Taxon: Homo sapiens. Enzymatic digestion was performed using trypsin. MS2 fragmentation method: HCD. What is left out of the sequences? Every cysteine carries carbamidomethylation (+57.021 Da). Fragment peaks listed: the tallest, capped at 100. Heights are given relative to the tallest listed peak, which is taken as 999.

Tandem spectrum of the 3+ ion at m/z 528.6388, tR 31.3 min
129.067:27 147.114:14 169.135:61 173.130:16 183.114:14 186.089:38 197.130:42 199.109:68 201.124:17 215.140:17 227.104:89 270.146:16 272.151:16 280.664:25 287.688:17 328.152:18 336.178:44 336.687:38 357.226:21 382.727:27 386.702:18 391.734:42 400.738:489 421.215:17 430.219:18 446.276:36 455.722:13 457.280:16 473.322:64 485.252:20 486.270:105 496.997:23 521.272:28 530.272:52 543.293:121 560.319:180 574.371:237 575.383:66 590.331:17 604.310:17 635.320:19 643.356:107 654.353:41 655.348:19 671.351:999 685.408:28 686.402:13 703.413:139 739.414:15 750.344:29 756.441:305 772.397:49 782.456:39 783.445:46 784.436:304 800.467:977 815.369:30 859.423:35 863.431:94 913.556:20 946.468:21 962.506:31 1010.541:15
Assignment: RVTEGQIPETGLRK - confident
Modified residues: none
Molecular formula: C67H118N22O22
Theoretical neutral mass: 1582.8791 Da
Matched intensity: 79%
Backbone bonds with an ion: 9 of 13
Protein: Protein CIMAP1D (CIMAP1D, Q3SX64)
Location: 20-33
Protein's organism: Homo sapiens
Residues whose order the peaks leave open: R1-T3, G11-R13
Peak identities:
mz,ion
147.114,y1
173.130,int(VT-CO)
183.114,int(VT-H2O)
186.089,int(GQ)
199.109,int(PE-CO)
201.124,int(VT)
227.104,int(PE)
272.151,b5^2
287.688,y5^2
328.152,int(PET)
336.178,b6^2
357.226,b3
391.734,y7-H2O^2
400.738,y7^2
457.280,y8^2
473.322,y4
486.270,b4
543.293,b5
574.371,y5
643.356,a6
671.351,b6
685.408,y6-H2O
703.413,y6
756.441,a7
782.456,y7-H2O
783.445,y7-NH3
784.436,b7
800.467,y7
913.556,y8
1010.541,b9